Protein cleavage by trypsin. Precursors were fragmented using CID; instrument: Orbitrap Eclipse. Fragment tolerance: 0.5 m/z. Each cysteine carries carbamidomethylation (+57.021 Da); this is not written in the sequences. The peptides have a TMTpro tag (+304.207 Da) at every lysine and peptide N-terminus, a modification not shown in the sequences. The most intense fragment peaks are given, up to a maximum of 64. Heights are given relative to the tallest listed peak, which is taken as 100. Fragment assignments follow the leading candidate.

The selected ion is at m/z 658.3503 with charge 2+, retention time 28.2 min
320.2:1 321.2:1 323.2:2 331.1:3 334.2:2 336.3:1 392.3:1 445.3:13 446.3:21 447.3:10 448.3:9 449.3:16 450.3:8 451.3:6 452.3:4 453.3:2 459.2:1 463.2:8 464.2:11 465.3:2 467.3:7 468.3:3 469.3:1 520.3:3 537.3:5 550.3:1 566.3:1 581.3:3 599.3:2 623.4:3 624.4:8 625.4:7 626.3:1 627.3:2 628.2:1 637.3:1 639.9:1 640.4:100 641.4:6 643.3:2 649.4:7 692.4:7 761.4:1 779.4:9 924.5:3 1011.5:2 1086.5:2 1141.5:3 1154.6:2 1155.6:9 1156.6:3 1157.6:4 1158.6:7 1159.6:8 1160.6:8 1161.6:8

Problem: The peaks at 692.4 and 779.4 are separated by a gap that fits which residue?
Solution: A difference of 87.0 is observed; it matches serine (S), residue mass 87.0.

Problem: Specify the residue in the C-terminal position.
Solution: R, that is, arginine.

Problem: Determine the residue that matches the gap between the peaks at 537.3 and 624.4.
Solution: The gap amounts to 87.1; the matching residue is serine (S) at residue mass 87.0.

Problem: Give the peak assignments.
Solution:
ion	m/z
b2	449.3
y5-NH3	520.3
y5	537.3
y6	624.4
precursor-H2O++	649.4
b5	692.4
b6	779.4
y10	924.5
b10	1141.5

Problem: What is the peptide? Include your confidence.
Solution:
* SGGGESPPPAR, very strong

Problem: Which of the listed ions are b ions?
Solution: b2, b5, b6 and b10.

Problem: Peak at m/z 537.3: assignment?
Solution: The ion y5 accounts for m/z 537.3: the last 5 residues (PPPAR), charge 1+.

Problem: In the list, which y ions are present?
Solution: y5, y6 and y10.